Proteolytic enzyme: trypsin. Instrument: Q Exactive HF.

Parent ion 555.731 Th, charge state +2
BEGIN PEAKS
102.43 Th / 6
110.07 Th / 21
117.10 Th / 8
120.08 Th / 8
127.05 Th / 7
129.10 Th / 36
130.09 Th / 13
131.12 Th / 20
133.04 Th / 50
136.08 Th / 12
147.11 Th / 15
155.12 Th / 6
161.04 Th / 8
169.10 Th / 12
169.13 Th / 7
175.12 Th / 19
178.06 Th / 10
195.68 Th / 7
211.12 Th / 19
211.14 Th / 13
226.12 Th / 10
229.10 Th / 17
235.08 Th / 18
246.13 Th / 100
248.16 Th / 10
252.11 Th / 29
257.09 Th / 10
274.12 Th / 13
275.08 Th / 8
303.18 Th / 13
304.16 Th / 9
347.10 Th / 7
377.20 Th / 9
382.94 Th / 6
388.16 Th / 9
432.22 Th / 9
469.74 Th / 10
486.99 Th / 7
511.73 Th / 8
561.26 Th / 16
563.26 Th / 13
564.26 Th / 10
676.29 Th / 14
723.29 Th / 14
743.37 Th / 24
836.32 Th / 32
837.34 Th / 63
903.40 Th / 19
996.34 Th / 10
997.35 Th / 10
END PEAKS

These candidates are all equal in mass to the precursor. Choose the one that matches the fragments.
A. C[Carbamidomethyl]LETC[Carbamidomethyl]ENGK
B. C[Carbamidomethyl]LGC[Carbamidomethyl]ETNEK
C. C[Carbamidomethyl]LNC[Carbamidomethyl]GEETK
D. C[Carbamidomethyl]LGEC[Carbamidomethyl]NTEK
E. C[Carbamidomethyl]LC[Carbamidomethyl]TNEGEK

Chosen: C (C[Carbamidomethyl]LNC[Carbamidomethyl]GEETK).

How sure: 99%
Explained peaks:
147.11,y1
248.16,y2
377.20,y3
563.26,y5
723.29,y6
837.34,y7
274.12,b2
388.16,b3
129.10,y1-18
130.09,y1-17
133.04,a1
246.13,a2
347.10,int C[Carbamidomethyl]GE